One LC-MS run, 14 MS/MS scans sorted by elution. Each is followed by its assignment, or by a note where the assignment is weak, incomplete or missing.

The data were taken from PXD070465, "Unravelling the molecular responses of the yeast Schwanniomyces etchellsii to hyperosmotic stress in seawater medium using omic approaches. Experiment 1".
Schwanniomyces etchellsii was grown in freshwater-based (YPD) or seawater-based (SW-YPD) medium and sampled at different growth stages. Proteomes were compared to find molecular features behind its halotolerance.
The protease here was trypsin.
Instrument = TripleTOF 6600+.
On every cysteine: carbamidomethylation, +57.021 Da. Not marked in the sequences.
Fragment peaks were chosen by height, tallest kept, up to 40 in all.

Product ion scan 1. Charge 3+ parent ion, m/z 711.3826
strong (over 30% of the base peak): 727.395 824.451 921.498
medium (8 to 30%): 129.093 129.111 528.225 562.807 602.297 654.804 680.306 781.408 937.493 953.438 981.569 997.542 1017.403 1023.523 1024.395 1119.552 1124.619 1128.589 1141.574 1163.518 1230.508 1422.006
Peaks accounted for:
ion	m/z
y7	727.395
y8 +P	824.451
y9 +P	921.498
b11	1124.619
b11++	562.807
y11-NH3	1119.552
Possible identities:
#1 SQKAPTAAQLQSPPPPPSTTK (60%)

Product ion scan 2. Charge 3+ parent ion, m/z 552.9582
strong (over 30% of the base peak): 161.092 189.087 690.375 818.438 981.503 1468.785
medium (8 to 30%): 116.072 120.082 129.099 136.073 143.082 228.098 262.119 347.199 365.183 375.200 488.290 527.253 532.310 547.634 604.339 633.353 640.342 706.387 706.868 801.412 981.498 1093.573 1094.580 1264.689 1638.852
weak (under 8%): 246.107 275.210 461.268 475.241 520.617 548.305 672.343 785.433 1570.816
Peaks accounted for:
ion	m/z
y2 +KK	275.210
y4 +DA	461.268
y5 +A	532.310
y10	1094.580
y11++ +L	604.339
y12 +G	1264.689
y13++ +F	706.387
y14 +G	1468.785
b2 +ST	189.087
b3 +G	246.107
b3-H2O	228.098
a2	161.092
GFG internal	262.119
GFGL internal	375.200
imm F	120.082
imm Y	136.073
Possible identities:
#1 STGFGLVYNSVADAKK (99%)

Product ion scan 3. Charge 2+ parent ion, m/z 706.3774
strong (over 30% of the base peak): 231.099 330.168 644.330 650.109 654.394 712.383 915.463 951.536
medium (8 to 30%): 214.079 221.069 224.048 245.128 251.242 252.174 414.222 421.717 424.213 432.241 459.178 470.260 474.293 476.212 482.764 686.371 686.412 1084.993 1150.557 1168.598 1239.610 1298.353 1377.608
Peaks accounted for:
ion	m/z
y4	470.260
b2 +TE	231.099
b3 +V	330.168
b11	1168.598
Possible identities:
#1 TEVMPLTAVPEPK (90%)

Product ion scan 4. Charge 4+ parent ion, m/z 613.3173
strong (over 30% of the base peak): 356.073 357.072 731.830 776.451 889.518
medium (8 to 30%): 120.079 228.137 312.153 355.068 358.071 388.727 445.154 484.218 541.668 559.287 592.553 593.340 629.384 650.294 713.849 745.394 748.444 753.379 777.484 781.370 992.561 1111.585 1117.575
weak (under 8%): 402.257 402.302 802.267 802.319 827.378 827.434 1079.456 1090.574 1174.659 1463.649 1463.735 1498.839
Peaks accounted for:
ion	m/z
y10	1117.575
y10++	559.287
y13++ +DDD	731.830
y14++ +V	781.370
b5	629.384
b6 +F	776.451
b6++	388.727
b7 +I	889.518
VDDD internal	445.154
imm F	120.079
Possible identities:
#1 VYRPLFIVDDDPESETKGELK (90%)

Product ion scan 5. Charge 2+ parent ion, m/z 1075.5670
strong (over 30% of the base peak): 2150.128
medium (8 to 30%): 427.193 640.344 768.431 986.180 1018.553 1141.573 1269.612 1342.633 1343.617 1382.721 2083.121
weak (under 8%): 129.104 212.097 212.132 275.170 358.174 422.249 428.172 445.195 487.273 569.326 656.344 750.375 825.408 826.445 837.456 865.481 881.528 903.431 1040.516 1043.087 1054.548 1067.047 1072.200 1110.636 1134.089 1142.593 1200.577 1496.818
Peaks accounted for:
ion	m/z
y3 +AGK	275.170
y6 +AFF	640.344
y11	1040.516
y12 +T	1141.573
y13 +Q	1269.612
b3 +DNK	358.174
b4 +S	445.195
b7 +PII	768.431
b10 +LQT	1110.636
b13 +SQG	1382.721
y1-H2O	129.104
b4-H2O	427.193
b4-NH3	428.172
prec-NH3++	1067.047
prec	2150.128
Possible identities:
#1 DNKSPIILQTSQGGAAFFAGK (90%)

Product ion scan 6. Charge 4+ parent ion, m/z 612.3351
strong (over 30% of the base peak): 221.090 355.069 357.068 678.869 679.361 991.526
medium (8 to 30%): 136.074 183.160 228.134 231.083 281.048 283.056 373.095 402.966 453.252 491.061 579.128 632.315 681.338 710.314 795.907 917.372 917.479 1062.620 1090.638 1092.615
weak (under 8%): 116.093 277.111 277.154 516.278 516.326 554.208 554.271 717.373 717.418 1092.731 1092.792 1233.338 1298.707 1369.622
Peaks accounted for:
ion	m/z
y5	632.315
y9++	516.278
y12++ +PLD	678.869
b4	516.326
b8	991.526
Possible identities:
#1 VFIRVDFNVPLDGKTITNNQR (90%)

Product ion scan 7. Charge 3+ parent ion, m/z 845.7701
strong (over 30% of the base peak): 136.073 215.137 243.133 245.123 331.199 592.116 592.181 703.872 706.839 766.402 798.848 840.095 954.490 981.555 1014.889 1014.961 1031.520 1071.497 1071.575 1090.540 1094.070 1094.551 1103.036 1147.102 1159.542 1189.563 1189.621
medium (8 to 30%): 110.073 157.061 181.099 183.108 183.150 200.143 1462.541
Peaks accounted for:
ion	m/z
y3 +PSK	331.199
y12++	703.872
y17++	954.490
y20++ +SNA	1090.540
y21++ +I	1147.102
b2 +EL	243.133
b20++	1103.036
b20-H2O++	1094.070
b20-NH3++	1094.551
a2	215.137
prec-NH3+++	840.095
imm Y	136.073
Possible identities:
#1 ELISNASDALDKIRYEALSDPSK (60%)

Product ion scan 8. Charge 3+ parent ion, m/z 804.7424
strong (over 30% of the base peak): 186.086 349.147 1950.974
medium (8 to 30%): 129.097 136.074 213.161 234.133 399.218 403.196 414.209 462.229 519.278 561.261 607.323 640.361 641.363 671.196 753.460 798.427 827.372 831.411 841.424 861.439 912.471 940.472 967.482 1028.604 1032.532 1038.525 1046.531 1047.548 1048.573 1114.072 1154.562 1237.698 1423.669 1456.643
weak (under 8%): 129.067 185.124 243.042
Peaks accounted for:
ion	m/z
y7	827.372
y8 +L	940.472
y10 +DV	1154.562
y13 +NGM	1456.643
y18	1950.974
y19++ +I	1032.532
y20++ +Y	1114.072
b2 +GQ	186.086
b3 +Y	349.147
b4 +I	462.229
y18-NH3++	967.482
VL internal	213.161
imm Y	136.074
Possible identities:
#1 GQYIPGLKVNGMDVLACYQASK (90%)

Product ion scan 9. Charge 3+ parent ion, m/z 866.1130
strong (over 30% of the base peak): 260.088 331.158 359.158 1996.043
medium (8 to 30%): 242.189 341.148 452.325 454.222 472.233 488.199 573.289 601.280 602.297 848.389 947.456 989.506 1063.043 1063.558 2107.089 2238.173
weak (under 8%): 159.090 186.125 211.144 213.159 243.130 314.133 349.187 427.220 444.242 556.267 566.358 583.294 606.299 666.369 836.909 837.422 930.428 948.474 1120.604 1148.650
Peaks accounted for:
ion	m/z
y3 +MAK	349.187
y5 +QE	606.299
y7 +NQ	848.389
y8 +V	947.456
y13++	836.909
y16 +PIL	1996.043
y17++ +E	1063.043
y18 +I	2238.173
b3 +SGD	260.088
b4 +V	359.158
b5 +I	472.233
b6 +E	601.280
y8-NH3	930.428
y16-H2O++	989.506
y17-H2O	2107.089
b4-H2O	341.148
b5-H2O	454.222
a4	331.158
a5	444.242
a6	573.289
PI internal	211.144
VI internal	213.159
imm W	159.090
Possible identities:
#1 SGDVIEPILKPQWWVNQQEMAK (90%)

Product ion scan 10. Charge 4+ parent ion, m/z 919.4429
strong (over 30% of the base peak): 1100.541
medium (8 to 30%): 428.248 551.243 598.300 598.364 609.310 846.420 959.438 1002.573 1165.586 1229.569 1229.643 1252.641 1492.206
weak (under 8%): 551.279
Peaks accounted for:
ion	m/z
y9	1100.541
y10 +E	1229.569
b4	428.248
b6 +VA	598.364
b12-NH3	1165.586
Possible identities:
#1 NSLLVAPMPTASTSQILGNNECFEPYTSNIYSR (60%)

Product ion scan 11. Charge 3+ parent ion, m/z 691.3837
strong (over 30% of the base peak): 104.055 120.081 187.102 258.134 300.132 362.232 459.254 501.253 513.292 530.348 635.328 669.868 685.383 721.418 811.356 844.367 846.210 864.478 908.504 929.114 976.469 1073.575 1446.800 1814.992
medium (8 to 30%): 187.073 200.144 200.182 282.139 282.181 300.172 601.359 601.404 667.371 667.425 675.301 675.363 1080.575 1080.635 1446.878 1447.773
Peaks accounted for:
ion	m/z
y5	530.348
y10	1073.575
y12++ +FI	667.371
y13 +I	1446.800
y16++ +PAI	864.478
y17 +S	1814.992
b7-H2O	721.418
b12-H2O++	669.868
prec-H2O+++	685.383
PAI internal	282.181
imm F	120.081
Possible identities:
#1 EKSPAIIFIDELDAIGGKR (90%)

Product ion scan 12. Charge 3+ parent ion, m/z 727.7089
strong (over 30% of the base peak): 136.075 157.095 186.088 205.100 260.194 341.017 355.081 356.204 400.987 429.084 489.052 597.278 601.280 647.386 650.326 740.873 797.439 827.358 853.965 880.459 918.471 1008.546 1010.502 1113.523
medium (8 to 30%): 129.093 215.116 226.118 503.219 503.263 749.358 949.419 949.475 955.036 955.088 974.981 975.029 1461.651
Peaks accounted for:
ion	m/z
y2 +IK	260.194
y9	1010.502
y13++	740.873
y15++ +LL	853.965
y16++ +E	918.471
y17++ +L	975.029
a2	205.100
Possible identities:
#1 TMLELLNQLDGFESSKDIK (90%)

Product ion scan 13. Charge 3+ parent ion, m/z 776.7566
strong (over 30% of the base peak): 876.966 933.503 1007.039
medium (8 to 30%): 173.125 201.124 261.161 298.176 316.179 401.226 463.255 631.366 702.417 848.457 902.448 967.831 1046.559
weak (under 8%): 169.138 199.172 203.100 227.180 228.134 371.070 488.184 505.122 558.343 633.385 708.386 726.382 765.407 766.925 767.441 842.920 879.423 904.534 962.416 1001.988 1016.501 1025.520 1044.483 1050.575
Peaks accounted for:
ion	m/z
y14++	766.925
y15++ +Y	848.457
y16++ +G	876.966
y17++ +L	933.503
y18++ +F	1007.039
b2 +TT	203.100
b4 +IF	463.255
b3-H2O	298.176
IS internal	201.124
NL internal	228.134
IF internal	261.161
Possible identities:
#1 TTIFLGYTSNLISSGLRDTLR (90%)

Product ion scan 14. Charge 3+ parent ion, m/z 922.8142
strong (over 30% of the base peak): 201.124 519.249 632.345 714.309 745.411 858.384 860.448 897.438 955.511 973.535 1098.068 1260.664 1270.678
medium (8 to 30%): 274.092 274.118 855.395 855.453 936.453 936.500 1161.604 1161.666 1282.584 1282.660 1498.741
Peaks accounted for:
ion	m/z
y5	519.249
y6 +L	632.345
y7 +I	745.411
y8 +D	860.448
y9 +L	973.535
y22++	1161.604
b9	858.384
b17++	897.438
y9-H2O	955.511
y24-H2O++	1260.664
a2	201.124
Possible identities:
#1 DISEGADAVIVKPSTFYLDILSDAAR (90%)